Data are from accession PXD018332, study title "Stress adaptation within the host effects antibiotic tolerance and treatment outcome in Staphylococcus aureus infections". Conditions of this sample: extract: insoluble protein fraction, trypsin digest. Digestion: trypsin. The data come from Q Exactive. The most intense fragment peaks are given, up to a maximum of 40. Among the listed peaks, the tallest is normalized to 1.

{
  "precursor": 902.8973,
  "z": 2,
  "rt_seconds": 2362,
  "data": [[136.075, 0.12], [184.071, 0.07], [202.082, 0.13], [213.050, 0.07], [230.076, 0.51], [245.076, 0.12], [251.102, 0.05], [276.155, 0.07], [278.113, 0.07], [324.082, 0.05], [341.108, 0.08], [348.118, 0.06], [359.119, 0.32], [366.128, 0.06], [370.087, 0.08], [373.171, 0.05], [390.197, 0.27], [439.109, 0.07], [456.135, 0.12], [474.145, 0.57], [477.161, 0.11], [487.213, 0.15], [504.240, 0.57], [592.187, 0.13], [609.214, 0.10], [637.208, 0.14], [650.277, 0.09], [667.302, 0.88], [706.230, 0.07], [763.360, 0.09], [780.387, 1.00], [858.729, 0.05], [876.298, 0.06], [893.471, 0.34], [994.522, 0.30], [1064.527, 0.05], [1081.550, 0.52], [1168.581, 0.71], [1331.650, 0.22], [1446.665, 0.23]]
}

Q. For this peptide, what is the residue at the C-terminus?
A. K, that is, lysine.

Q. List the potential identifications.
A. NDEDYSSTILYNNEK - very strong, 99%

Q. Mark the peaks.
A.
| m/z | ion |
|---|---|
| 136.08 | imm. Y |
| 202.08 | a2+ |
| 213.05 | b2-NH3+ |
| 230.08 | b2+ |
| 245.08 | DE internal |
| 251.10 | YS internal |
| 276.16 | y2+ |
| 278.11 | YN internal |
| 341.11 | b3-H2O+ |
| 348.12 | DYS-H2O internal |
| 359.12 | b3+ |
| 366.13 | DYS internal |
| 373.17 | y3-NH3+ |
| 390.20 | y3+ |
| 456.14 | b4-H2O+ |
| 474.15 | b4+ |
| 487.21 | y4-NH3+ |
| 504.24 | y4+ |
| 609.21 | a5+ |
| 637.21 | b5+ |
| 650.28 | y5-NH3+ |
| 667.30 | y5+ |
| 706.23 | b6-H2O+ |
| 763.36 | y6-NH3+ |
| 780.39 | y6+ |
| 893.47 | y7+ |
| 994.52 | y8+ |
| 1064.53 | y9-NH3+ |
| 1081.55 | y9+ |
| 1168.58 | y10+ |
| 1331.65 | y11+ |
| 1446.67 | y12+ |